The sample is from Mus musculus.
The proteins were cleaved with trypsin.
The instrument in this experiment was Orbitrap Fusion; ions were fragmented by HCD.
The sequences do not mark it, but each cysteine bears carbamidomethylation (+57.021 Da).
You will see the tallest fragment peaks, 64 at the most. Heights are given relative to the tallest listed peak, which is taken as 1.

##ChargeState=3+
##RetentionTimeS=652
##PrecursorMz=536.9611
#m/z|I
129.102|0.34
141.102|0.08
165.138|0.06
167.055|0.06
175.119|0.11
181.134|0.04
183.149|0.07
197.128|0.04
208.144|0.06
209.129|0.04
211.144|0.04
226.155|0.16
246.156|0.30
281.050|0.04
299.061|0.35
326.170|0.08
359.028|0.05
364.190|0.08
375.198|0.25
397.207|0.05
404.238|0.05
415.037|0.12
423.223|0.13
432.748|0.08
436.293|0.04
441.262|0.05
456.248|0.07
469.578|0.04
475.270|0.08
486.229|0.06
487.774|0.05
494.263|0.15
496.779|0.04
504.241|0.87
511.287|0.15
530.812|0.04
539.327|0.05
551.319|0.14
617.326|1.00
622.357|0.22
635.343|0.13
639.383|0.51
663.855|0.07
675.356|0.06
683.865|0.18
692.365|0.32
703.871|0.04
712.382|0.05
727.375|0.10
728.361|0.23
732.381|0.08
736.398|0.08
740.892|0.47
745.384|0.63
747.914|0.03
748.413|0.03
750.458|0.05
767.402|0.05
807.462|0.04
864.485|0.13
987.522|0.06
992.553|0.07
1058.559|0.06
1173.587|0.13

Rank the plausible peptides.
KPPLDAK(gg)QIEEAR (prob. 0.99)

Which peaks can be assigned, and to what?
175.119 = y1, 246.156 = y2, 375.198 = y3, 504.241 = y4, 617.326 = y5, 745.384 = y6, 987.522 = y7, 494.263 = y7²⁺, 1058.559 = y8, 1173.587 = y9, 692.365 = y11²⁺, 740.892 = y12²⁺, 226.155 = b2, 436.293 = b4, 551.319 = b5, 622.357 = b6, 432.748 = b7²⁺, 992.553 = b8, 496.779 = b8²⁺, 486.229 = y4-H2O, 727.375 = y6-H2O, 728.361 = y6-NH3, 364.190 = y6-H2O²⁺, 732.381 = y12-NH3²⁺, 208.144 = b2-H2O, 209.129 = b2-NH3, 487.774 = b8-H2O²⁺, 183.149 = PL-CO internal, 211.144 = PL internal, 326.170 = PLD internal, 397.207 = PLDA internal, 423.223 = PPLD internal, 736.398 = PPLDAK(gg) internal, 767.402 = PLDAK(gg)Q internal

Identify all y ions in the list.
y1, y2, y3, y4, y5, y6, y7, y8, y9, y11 and y12.

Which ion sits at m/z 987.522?
The ion at m/z 987.522 is y7, corresponding to the last 7 residues (KQIEEAR), charge 1+.

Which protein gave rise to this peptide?
Glutathione S-transferase A2 (Gsta2, P10648), residues 205 to 217 (shared; other genes: 1).